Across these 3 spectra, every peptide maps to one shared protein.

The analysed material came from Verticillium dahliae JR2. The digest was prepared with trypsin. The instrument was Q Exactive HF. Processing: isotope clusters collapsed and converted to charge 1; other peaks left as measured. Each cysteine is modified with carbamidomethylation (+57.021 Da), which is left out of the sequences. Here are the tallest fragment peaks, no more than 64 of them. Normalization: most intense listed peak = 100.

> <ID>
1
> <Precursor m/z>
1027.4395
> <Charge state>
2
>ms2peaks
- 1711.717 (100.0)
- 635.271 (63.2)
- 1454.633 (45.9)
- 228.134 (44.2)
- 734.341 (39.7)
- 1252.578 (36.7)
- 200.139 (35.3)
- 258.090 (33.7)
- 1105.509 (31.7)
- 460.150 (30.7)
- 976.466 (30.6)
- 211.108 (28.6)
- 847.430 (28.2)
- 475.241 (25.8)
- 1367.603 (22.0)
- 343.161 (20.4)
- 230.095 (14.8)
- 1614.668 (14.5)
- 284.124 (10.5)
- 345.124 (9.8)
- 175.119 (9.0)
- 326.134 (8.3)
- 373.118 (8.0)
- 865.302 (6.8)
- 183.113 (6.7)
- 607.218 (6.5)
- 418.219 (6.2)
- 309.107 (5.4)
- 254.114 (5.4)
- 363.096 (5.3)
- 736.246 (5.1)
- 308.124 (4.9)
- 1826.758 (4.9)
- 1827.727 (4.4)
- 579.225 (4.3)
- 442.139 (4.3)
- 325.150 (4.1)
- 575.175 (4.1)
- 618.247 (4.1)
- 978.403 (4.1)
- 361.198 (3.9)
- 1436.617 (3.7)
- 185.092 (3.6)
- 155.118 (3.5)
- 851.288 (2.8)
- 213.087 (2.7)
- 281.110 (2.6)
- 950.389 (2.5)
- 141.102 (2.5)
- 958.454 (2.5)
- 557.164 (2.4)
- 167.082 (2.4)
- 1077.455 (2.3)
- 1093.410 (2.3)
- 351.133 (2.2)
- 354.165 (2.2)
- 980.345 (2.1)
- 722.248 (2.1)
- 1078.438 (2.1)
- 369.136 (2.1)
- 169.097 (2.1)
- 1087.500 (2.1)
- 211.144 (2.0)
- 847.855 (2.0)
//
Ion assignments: 175.119 is y1+ | 185.092 is DP-CO internal | 200.139 is a2+ | 211.108 is b2-NH3+ | 213.087 is DP internal | 228.134 is b2+ | 230.095 is PC-CO internal | 258.090 is PC internal | 325.150 is b3-H2O+ | 326.134 is b3-NH3+ | 343.161 is b3+ | 345.124 is PCS internal | 361.198 is y2+ | 363.096 is CSD internal | 373.118 is DPC internal | 418.219 is y3+ | 460.150 is DPCS internal | 475.241 is y4+ | 607.218 is PCSDF internal | 618.247 is y5-NH3+ | 635.271 is y5+ | 734.341 is y6+ | 847.430 is y7+ | 847.855 is y14-NH3++ | 958.454 is y8-H2O+ | 976.466 is y8+ | 1087.500 is y9-H2O+ | 1105.509 is y9+ | 1252.578 is y10+ | 1367.603 is y11+ | 1436.617 is y12-H2O+ | 1454.633 is y12+ | 1614.668 is y13+ | 1711.717 is y14+ | 1826.758 is y15+
Top candidate: NLDPCSDFEELVCGGWR
Confidence in the match: 99%

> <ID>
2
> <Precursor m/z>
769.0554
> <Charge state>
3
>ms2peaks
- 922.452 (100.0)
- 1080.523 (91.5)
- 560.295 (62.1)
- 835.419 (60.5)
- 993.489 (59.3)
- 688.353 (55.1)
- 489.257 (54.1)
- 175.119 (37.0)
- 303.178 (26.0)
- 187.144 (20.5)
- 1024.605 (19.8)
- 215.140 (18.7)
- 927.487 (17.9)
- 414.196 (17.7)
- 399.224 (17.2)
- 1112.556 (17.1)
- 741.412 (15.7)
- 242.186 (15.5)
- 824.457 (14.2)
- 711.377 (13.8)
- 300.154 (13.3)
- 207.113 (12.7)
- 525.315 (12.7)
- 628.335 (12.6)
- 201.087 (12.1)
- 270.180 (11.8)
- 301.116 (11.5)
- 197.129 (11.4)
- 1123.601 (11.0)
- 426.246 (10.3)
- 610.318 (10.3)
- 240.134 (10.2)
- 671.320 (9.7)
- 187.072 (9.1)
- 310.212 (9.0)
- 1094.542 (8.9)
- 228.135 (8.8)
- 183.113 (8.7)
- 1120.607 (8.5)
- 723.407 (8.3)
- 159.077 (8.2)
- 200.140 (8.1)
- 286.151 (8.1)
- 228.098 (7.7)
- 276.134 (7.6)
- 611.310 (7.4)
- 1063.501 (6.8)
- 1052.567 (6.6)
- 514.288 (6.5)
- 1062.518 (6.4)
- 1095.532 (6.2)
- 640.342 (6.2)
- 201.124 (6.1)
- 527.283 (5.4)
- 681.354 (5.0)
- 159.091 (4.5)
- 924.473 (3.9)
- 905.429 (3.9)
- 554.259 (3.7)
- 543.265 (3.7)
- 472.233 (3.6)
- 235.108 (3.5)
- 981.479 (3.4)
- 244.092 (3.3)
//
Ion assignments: 159.077 is SA internal | 159.091 is Imm-W | 175.119 is y1+ | 183.113 is LS-H2O internal | 187.072 is GE internal | 187.144 is a2+ | 197.129 is b2-H2O+ | 200.140 is NI-CO internal | 201.124 is LS internal | 207.113 is SF-CO internal | 215.140 is b2+ | 228.135 is NI internal | 235.108 is SF internal | 244.092 is EN internal | 276.134 is FQ internal | 286.151 is y2-NH3+ | 300.154 is LGE internal | 301.116 is GEN internal | 303.178 is y2+ | 310.212 is b3-H2O+ | 414.196 is LGEN internal | 472.233 is y3-NH3+ | 489.257 is y3+ | 514.288 is b5+ | 543.265 is y4-NH3+ | 560.295 is y4+ | 610.318 is b6-H2O+ | 611.310 is b6-NH3+ | 628.335 is b6+ | 671.320 is y5-NH3+ | 688.353 is y5+ | 723.407 is b7-H2O+ | 741.412 is b7+ | 835.419 is y6+ | 905.429 is y7-NH3+ | 922.452 is y7+ | 927.487 is b9+ | 981.479 is b10-NH3+ | 993.489 is y8+ | 1062.518 is y9-H2O+ | 1063.501 is y9-NH3+ | 1080.523 is y9+ | 1094.542 is b12-H2O+ | 1095.532 is b12-NH3+ | 1112.556 is b12+
Top candidate: LTLGENIADAGGLSASFQAWQR
Confidence in the match: 99%

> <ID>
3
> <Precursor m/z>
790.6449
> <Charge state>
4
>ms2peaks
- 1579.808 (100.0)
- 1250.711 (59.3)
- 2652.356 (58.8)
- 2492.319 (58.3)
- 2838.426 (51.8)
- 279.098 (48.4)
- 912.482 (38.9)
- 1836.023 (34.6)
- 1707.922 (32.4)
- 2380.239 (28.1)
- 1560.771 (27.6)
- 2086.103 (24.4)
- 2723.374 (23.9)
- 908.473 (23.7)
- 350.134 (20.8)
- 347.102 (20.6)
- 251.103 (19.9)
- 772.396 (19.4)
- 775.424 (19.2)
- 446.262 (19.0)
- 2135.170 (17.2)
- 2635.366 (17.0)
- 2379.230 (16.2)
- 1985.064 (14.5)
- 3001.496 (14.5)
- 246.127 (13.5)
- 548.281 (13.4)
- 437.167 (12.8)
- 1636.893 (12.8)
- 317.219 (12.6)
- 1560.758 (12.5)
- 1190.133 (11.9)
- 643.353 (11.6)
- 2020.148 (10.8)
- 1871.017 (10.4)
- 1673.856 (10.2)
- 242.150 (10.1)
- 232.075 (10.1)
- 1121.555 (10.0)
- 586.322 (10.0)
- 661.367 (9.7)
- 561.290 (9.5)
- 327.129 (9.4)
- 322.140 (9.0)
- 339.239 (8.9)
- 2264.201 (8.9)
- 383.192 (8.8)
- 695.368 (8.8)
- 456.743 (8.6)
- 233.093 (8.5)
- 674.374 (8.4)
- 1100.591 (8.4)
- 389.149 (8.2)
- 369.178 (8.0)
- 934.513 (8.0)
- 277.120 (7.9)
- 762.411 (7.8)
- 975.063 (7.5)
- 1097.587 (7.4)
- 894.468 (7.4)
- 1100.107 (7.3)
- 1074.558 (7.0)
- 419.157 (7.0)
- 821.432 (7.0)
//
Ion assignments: 232.075 is AC internal | 251.103 is YD-CO internal | 279.098 is YD internal | 317.219 is y3+ | 322.140 is b3+ | 339.239 is PLK internal | 347.102 is DAC internal | 350.134 is AYD internal | 389.149 is CLD internal | 419.157 is b4-H2O+ | 437.167 is b4+ | 446.262 is y4+ | 456.743 is y8++ | 561.290 is y5+ | 674.374 is y6+ | 775.424 is y7+ | 894.468 is y8-H2O+ | 908.473 is y25+++ | 912.482 is y8+ | 975.063 is y18++ | 1190.133 is y22++ | 1250.711 is y11+ | 1636.893 is y15+ | 1707.922 is y16+ | 1836.023 is y17+ | 2020.148 is y19+ | 2135.170 is y20+ | 2264.201 is y21+ | 2379.230 is y22+ | 2380.239 is y22+ M+1 | 2492.319 is y23+ | 2635.366 is y24-NH3+ | 2652.356 is y24+ | 2723.374 is y25+ | 2838.426 is y26+ | 3001.496 is y27+
Top candidate: SAYDACLDEDAIKASGIEPLKHTIDELGK
Confidence in the match: 99%

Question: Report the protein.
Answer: Endothelin-converting enzyme (BJF96_g6843, A0A444RT65).

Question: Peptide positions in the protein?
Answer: NLDPCSDFEELVCGGWR (89-105), SAYDACLDEDAIKASGIEPLKHTIDELGK (158-186), LTLGENIADAGGLSASFQAWQR (639-660).

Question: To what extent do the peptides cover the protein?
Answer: Coverage 9% (68/741 residues).